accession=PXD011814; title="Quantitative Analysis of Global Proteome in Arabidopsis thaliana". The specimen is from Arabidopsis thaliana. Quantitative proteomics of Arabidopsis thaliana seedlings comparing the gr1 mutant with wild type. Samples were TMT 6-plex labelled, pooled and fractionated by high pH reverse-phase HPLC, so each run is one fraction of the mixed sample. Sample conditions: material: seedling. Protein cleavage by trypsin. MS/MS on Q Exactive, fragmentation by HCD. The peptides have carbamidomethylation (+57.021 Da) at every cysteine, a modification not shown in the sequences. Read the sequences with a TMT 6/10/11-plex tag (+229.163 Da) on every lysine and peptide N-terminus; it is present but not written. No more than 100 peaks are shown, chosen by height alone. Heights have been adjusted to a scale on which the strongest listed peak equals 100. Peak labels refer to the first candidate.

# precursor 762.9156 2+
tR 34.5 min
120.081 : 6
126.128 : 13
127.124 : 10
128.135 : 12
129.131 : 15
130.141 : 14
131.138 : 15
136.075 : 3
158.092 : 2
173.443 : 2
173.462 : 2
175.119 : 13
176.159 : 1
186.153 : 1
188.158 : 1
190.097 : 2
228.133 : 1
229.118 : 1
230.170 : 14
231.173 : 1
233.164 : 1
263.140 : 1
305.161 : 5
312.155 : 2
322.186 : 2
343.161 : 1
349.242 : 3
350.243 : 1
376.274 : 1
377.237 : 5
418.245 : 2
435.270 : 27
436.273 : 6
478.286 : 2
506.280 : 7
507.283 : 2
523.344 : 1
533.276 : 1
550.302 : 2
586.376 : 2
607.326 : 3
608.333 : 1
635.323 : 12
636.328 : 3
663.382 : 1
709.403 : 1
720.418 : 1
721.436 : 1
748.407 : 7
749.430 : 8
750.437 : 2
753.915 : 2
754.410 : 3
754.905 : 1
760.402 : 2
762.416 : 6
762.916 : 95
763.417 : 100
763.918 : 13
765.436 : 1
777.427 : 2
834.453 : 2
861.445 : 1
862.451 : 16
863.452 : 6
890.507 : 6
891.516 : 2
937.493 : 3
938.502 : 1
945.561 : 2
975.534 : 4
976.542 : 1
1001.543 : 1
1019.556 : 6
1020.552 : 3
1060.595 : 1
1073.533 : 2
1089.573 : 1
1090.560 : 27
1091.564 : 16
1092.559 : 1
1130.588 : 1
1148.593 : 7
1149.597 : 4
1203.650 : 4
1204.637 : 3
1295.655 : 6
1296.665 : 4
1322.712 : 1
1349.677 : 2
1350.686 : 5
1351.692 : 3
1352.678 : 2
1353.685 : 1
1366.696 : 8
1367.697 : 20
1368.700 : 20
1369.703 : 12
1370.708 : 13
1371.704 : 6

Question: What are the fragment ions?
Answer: 175.119 y1 +R, 322.186 y2 +F, 435.270 y3 +L, 550.302 y4 +D, 663.382 y5 +I, 777.427 y6 +N, 890.507 y7 +L, 1019.556 y8 +E, 1148.593 y9 +E, 377.237 b1 +F, 506.280 b2 +E, 635.323 b3 +E, 748.407 b4 +L, 862.451 b5 +N, 975.534 b6 +I, 1090.560 b7 +D, 1203.650 b8 +L, 158.092 y1-17, 305.161 y2-17, 418.245 y3-17, 533.276 y4-17, 760.402 y6-17, 1001.543 y8-18, 1130.588 y9-18, 1073.533 b7-17, 349.242 a1, 478.286 a2, 607.326 a3, 834.453 a5, 753.915 precursor-18^2, 762.916 precursor^2, 228.133 int(LN), 229.118 int(ID), 343.161 int(NID), 120.081 imm F, 230.170 whole tag, 126.128 reporter, 127.124 reporter, 128.135 reporter, 129.131 reporter, 130.141 reporter, 131.138 reporter, 231.173 whole tag 13C, 350.243 a1 13C, 436.273 y3 13C, 507.283 b2 13C, 608.333 a3 13C, 636.328 b3 13C, 763.417 precursor^2 13C, 763.918 precursor^2 13C2, 863.452 b5 13C, 891.516 y7 13C, 976.542 b6 13C, 1020.552 y8 13C, 1091.564 b7 13C, 1092.559 b7 13C2, 1149.597 y9 13C

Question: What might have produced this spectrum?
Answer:
  FEELNIDLFR, 99%